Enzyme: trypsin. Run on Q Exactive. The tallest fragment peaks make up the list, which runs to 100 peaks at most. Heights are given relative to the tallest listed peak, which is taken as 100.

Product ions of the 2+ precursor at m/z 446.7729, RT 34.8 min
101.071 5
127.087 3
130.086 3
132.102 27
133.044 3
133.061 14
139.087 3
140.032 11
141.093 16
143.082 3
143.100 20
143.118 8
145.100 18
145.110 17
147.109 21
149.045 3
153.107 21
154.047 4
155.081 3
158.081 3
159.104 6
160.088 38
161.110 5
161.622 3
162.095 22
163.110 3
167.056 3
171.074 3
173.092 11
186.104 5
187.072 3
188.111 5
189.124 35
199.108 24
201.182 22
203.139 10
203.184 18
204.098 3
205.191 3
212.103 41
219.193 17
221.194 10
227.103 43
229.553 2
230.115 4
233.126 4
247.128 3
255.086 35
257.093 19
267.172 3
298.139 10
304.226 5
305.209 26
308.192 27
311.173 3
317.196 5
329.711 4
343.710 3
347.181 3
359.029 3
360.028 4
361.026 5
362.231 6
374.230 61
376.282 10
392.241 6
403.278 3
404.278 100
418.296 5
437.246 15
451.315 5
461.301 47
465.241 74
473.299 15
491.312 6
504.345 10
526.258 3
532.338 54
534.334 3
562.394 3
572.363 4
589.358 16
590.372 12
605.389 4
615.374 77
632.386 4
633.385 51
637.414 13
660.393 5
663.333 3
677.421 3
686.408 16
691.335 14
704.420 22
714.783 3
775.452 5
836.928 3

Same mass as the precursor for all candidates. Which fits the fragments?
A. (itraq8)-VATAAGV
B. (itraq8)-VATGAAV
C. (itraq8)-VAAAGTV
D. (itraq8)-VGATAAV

D fits best.

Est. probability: 95%
Fragment ions: 189.124 -> y2, 404.278 -> b1, 461.301 -> b2, 532.338 -> b3, 633.385 -> b4, 704.420 -> b5, 775.452 -> b6, 615.374 -> b4-H2O, 686.408 -> b5-H2O, 376.282 -> a1, 504.345 -> a3, 605.389 -> a4, 212.103 -> internal GAT-H2O, 230.115 -> internal GAT, 305.209 -> whole tag